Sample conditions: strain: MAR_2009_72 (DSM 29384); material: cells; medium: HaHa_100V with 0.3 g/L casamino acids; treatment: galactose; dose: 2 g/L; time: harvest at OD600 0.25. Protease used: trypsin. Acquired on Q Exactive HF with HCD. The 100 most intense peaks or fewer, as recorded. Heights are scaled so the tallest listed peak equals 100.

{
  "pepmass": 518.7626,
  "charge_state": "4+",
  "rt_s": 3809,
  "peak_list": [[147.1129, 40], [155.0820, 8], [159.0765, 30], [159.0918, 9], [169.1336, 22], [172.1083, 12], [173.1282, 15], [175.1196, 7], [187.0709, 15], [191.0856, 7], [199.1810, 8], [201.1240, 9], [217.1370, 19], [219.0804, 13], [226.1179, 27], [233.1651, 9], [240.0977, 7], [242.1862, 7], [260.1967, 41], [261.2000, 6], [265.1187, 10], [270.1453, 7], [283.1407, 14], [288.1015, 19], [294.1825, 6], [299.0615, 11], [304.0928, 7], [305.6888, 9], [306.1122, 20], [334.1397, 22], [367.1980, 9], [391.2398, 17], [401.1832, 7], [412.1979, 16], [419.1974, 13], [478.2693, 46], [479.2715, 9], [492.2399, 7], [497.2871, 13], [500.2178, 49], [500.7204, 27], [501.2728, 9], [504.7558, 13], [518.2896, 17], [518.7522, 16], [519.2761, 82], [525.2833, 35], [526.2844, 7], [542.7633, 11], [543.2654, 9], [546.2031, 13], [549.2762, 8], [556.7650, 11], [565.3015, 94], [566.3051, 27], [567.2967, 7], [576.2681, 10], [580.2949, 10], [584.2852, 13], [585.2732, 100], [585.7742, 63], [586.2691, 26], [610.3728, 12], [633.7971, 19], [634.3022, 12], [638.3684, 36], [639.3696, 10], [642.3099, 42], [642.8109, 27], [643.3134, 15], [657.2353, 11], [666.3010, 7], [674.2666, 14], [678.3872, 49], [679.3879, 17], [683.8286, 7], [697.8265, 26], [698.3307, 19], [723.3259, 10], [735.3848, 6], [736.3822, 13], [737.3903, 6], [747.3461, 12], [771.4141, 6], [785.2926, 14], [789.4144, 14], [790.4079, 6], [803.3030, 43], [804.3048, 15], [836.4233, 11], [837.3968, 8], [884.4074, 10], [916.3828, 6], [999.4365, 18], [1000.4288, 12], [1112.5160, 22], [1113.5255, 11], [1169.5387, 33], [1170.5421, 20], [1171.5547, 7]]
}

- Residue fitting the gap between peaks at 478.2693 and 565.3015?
  For a gap of 87.0322, the match is serine (S), with residue mass 87.0320.

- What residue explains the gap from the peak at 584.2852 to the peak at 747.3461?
  Here the gap is 163.0609, a match for tyrosine (Y) with its residue mass of 163.0633.

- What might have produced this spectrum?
  DAFLHYHDLGPQLSSMLK [near certain, 99%]

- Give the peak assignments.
  y1 at 147.11, y2 at 260.20, y3 at 391.24, y4 at 478.27, y5 at 565.30, y6 at 678.39, y15+++ at 580.29, b2 at 187.07, b3 at 334.14, b5 at 584.29, b6 at 747.35, b7 at 884.41, b8 at 999.44, b8++ at 500.22, b9 at 1112.52, b9++ at 556.77, b10 at 1169.54, b10++ at 585.27, b11++ at 633.80, b12++ at 697.83, y2-H2O at 242.19, y7-NH3 at 789.41, b10-H2O++ at 576.27, a2 at 159.08, int GP at 155.08, int LS-CO at 173.13, int SM-CO at 191.09, int LS at 201.12, int SM at 219.08, int PQ at 226.12, int GPQ at 283.14, int SSM-H2O at 288.10, int SSM at 306.11, int LSSM at 419.20, y2 iso1 at 261.20, y4 iso1 at 479.27, b8++ iso1 at 500.72, y5 iso1 at 566.31, b10++ iso1 at 585.77, b11++ iso1 at 634.30, y6 iso1 at 679.39, b12++ iso1 at 698.33, b9 iso1 at 1113.53, b10 iso1 at 1170.54, b10 iso2 at 1171.55

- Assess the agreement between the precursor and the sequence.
  The expected m/z is 518.7622, making the error +0.8 ppm.

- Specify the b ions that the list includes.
  b2, b3, b5, b6, b7, b8, b9, b10, b11 and b12.